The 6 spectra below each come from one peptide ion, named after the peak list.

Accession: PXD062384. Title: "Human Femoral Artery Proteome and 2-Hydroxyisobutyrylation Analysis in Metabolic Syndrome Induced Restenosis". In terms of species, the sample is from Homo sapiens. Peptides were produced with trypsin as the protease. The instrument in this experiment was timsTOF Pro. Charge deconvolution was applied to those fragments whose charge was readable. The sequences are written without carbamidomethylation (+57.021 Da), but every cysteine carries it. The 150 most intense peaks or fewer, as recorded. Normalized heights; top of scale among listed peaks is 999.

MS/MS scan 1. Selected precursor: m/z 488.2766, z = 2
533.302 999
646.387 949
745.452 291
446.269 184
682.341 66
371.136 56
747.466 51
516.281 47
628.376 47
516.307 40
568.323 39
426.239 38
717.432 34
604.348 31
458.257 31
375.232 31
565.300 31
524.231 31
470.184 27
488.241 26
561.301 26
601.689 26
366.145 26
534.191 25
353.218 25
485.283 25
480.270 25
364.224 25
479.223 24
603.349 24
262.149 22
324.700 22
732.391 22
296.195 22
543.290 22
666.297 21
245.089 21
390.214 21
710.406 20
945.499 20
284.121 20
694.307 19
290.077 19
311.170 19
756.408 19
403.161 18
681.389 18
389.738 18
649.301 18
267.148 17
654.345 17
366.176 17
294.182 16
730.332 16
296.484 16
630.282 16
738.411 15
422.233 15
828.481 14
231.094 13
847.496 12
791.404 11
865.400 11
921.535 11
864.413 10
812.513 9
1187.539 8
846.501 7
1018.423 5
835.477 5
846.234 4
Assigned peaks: y2 262.149, y3 375.232, y4 446.269, y5 533.302, y6 646.387, y7 745.452, y8 846.501, b2 231.094, y5-NH3 516.281, y6-H2O 628.376, y7-H2O++ 364.224, y8-H2O 828.481
Candidates:
1. ETVLSALSR: confident
Elemental formula: C41H74N12O15; Matched intensity: 67%; Measured neutral mass: 974.539 Da

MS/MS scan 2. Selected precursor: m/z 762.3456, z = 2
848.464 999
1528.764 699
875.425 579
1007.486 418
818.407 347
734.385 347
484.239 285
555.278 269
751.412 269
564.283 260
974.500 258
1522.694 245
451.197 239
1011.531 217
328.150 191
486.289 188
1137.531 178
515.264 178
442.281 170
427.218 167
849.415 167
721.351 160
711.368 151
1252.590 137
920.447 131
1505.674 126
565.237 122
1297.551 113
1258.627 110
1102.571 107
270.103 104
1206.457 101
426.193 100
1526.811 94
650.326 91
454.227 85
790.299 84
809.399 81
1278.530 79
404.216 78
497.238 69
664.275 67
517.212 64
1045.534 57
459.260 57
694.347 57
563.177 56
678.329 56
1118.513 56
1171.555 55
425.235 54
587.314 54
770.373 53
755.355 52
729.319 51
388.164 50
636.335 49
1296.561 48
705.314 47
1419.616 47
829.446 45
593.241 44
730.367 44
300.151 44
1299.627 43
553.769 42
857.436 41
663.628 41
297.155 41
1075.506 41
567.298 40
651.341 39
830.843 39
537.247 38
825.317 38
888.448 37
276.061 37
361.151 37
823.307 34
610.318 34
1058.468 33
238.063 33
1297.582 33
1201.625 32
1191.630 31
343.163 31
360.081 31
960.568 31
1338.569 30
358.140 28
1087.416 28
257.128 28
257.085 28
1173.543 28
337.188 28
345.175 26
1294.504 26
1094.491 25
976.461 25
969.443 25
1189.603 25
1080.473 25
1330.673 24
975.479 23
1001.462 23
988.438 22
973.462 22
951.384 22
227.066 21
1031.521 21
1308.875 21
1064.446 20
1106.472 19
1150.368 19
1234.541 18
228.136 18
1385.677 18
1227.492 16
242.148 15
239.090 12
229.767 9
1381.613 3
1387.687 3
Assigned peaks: y4 451.197, y5 564.283, y7 734.385, y8 849.415, y9 920.447, y10 1007.486, y12 1296.561, y13++ 705.314, b2 228.136, b3 388.164, b4 517.212, b7 790.299, y11-H2O 1118.513, y12-H2O 1278.530
Candidates:
1. NLCESADGILCSGK: confident
Elemental formula: C60H102N18O24S2; Matched intensity: 17%; Measured neutral mass: 1522.677 Da

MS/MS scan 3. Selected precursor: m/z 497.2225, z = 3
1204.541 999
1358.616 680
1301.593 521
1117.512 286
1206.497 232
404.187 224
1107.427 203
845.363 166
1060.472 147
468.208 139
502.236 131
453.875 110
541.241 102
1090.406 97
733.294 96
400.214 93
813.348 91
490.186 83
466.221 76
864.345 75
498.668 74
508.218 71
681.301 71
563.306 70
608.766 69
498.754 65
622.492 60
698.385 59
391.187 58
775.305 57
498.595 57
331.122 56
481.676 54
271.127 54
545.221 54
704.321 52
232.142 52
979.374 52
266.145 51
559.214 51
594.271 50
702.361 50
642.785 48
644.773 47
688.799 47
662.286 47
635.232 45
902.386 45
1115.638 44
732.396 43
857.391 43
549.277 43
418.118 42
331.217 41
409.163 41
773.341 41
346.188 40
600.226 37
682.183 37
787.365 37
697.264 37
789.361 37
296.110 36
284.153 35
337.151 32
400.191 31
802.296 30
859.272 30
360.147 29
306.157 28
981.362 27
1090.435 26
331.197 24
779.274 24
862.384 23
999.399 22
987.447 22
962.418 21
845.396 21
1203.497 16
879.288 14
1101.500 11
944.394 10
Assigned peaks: y2 232.142, y4 404.187, y5 541.241, y5++ 271.127, y6 704.321, y7 864.345, y8 979.374, y8++ 490.186, y9 1107.427, y10 1206.497, y12+++ 468.208, y8-NH3++ 481.676, y9-NH3 1090.406, y9-H2O++ 545.221, y11-NH3++ 644.773, b3-H2O 266.145
Candidates:
1. SPVVQDCYHGDGR: confident
Elemental formula: C61H92N20O22S; Matched intensity: 22%; Measured neutral mass: 1488.646 Da

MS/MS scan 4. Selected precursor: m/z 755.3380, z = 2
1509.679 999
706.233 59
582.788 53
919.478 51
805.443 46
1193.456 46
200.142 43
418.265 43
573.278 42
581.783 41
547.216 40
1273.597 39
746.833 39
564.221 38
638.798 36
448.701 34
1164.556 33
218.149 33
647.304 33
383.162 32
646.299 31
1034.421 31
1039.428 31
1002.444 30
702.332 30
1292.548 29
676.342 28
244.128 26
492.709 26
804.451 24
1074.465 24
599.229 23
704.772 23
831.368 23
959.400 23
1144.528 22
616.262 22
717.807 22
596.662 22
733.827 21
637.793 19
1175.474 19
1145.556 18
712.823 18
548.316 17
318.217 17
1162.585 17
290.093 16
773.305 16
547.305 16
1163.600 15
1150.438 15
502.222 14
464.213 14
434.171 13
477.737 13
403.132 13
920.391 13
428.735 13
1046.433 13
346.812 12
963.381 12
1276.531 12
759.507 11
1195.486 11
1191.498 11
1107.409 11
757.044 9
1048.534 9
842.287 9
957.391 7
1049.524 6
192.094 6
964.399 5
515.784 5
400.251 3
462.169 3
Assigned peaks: y2 218.149, y4 418.265, y5 547.305, y6 676.342, y7 804.451, y8 919.478, y9 1048.534, y10++ 581.783, y11++ 646.299, b4 462.169, b6 706.233, b8 963.381, b10 1193.456, b11 1292.548, y4-H2O 400.251, y10-H2O 1144.528, y10-NH3++ 573.278, y11-H2O 1273.597, y11-NH3++ 637.793, b10-H2O 1175.474, a4 434.171, precursor-NH3++ 746.833, precursor 1509.679
Candidates:
1. SMENEDKEETVAK: confident
Elemental formula: C60H100N16O27S; Matched intensity: 59%; Measured neutral mass: 1508.661 Da

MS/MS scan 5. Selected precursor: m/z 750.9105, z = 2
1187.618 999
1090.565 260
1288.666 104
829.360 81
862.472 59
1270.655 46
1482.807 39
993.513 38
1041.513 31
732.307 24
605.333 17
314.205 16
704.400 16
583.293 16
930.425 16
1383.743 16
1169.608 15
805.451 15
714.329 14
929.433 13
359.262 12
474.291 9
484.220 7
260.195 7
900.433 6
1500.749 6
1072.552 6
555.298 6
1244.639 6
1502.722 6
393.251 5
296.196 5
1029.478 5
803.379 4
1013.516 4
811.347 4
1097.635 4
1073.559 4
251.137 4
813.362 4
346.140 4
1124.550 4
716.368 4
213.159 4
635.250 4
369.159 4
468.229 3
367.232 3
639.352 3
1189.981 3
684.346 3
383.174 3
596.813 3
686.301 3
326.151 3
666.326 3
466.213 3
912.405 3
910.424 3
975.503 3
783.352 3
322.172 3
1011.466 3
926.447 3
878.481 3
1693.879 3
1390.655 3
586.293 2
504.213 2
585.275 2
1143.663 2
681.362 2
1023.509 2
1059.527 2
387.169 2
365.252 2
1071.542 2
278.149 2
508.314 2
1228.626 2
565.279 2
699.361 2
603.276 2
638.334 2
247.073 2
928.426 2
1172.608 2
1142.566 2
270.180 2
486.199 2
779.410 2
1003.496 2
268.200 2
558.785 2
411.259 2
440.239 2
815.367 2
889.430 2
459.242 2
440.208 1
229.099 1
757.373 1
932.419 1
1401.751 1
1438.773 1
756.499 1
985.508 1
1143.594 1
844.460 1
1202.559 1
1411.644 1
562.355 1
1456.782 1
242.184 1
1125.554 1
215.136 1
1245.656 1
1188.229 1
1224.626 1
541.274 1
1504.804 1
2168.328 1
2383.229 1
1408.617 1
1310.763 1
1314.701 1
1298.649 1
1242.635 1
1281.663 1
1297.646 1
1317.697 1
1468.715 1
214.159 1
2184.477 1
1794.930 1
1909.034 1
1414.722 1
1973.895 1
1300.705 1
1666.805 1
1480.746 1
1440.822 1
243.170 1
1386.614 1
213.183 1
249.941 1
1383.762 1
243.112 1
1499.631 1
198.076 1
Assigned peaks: y2 260.195, y3 359.262, y4 474.291, y5 605.333, y6 704.400, y7 805.451, y8 862.472, y9 993.513, y10 1090.565, y11 1187.618, y12 1288.666, y13 1401.751, b2 213.159, b3 314.205, b4 411.259, b5 508.314, b6 639.352, b11 1142.566, y2-NH3 243.170, y8-H2O 844.460, y9-H2O 975.503, y10-H2O 1072.552, y11-H2O 1169.608, y12-H2O 1270.655, y13-H2O 1383.743, b3-H2O 296.196, b4-H2O 393.251, b8-H2O 779.410, b9-H2O 878.481, b11-H2O 1124.550, int. PM 229.099, int. MD 247.073, int. PPM 326.151, int. PPMG 383.174, int. PMGT 387.169, int. PPMGT 484.220, int. PPMGTV 583.293, y10-H2O 13C 1073.559, b11-H2O 13C 1125.554
Candidates:
1. VLTPPMGTVMDVLK: confident
Elemental formula: C67H117N15O19S2; Matched intensity: 80%; Measured neutral mass: 1499.806 Da

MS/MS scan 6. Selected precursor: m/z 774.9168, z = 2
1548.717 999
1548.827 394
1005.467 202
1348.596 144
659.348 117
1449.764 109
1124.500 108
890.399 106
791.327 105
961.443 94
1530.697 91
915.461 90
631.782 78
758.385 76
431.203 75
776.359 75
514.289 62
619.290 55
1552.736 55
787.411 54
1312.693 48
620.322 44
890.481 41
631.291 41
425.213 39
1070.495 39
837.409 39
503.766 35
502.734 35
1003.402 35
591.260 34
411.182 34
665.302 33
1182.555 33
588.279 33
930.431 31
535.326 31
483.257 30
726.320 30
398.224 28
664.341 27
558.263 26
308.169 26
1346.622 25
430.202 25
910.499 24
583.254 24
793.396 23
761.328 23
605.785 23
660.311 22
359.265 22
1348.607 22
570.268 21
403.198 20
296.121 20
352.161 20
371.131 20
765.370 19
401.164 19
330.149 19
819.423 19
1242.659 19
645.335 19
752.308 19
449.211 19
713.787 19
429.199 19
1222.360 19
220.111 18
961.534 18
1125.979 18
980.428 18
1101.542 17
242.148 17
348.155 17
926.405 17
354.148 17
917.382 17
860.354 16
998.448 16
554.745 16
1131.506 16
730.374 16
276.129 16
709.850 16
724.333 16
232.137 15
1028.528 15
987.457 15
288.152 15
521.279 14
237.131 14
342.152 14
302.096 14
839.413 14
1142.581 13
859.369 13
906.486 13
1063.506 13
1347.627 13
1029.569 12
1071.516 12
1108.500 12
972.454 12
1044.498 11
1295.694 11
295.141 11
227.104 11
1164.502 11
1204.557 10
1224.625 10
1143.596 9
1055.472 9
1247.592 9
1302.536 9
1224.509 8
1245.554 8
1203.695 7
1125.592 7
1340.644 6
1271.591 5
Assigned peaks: y2 232.137, y7 659.348, y8 787.411, y9 915.461, y10 1028.528, y11 1142.581, y13 1312.693, y14 1449.764, b2 237.131, b3 308.169, b5 521.279, b8 890.481, b9 961.534, y12-NH3 1224.625, precursor 1548.827
Candidates:
1. VHAVNLQQAGLADGR: probable
Elemental formula: C65H109N23O21; Matched intensity: 19%; Measured neutral mass: 1547.819 Da